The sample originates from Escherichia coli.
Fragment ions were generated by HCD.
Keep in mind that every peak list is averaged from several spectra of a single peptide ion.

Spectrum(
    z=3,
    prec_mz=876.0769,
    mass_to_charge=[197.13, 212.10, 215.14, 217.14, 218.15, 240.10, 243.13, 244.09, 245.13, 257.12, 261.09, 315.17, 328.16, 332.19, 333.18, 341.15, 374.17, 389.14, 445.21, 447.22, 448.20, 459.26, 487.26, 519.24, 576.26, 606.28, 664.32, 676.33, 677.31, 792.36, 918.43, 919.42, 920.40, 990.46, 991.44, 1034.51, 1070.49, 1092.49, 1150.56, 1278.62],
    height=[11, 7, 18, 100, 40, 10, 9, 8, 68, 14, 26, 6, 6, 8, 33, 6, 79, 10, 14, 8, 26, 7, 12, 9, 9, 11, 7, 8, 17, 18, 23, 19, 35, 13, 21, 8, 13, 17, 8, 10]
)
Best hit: LMEIAQQQHAQQQTAGADASAN[+0.9840]N[+0.9840]AK
Est. probability: 99%
Explained intensity: 81%; Species: Escherichia coli; Stretches of unproven order: L1-M2, A5-A10, G16-A17, A24-K25
Fragment ions:
218.15: y2
333.18: y3
448.20: y4
519.24: y5
606.28: y6
677.31: y7
792.36: y8
920.40: y10
991.44: y11
1092.49: y12
1070.49: y21^2
245.13: b2
374.17: b3
487.26: b4
1150.56: b10
1278.62: b11
315.17: y3-18
217.14: a2
459.26: a4
215.14: internal-EI-28
243.13: internal-EI
244.09: internal-GAD
257.12: internal-QQ
261.09: internal-ME
328.16: internal-AQQ
445.21: internal-MEIA